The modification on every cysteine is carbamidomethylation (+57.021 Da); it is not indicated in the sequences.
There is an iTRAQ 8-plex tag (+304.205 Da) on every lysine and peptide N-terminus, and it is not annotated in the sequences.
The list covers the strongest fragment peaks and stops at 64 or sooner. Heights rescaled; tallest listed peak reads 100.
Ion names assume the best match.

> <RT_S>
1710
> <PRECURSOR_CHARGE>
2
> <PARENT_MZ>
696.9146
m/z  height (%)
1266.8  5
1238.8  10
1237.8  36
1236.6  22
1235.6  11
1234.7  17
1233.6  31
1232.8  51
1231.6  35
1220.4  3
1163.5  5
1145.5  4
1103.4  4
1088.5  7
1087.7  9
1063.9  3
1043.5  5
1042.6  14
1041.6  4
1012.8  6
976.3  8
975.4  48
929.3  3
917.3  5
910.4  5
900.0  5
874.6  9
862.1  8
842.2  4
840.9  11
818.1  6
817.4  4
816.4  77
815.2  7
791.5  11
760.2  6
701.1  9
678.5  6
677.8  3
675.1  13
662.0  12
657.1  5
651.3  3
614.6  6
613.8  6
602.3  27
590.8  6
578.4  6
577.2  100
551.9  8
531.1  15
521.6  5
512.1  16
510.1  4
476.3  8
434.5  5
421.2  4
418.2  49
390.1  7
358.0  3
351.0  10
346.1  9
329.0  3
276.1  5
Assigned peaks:
| m/z | ion |
|---|---|
| 577.2 | y5 |
| 816.4 | b5 |
| 418.2 | b1 |
| 975.4 | y9 |
| 602.3 | b3 |
| 531.1 | b2 |
| 346.1 | y3-17 |
| 976.3 | y9 iso1 |
| 390.1 | a1 |
| 817.4 | b5 iso1 |
First choice: LIAVDTIGMR, 0.99
Modifications: only the fixed ones
Formula: C54[13C]7H109N16[15N]O17S
Calculated mass: 1391.8113 Da
Precursor mass error: +2.4 ppm
Explained intensity: 40%
Bonds covered: 4 of 9
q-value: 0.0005
From protein: DNA-directed RNA polymerase, mitochondrial (RPO41, P13433)
Residues: 332-341
Taxon: Saccharomyces cerevisiae
Neutral mass: 1391.815 Da

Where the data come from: Organism(s): Saccharomyces cerevisiae. The proteins underwent trypsin digestion. MS2 fragmentation method: CID. Fragment m/z values are accurate only to about 0.5.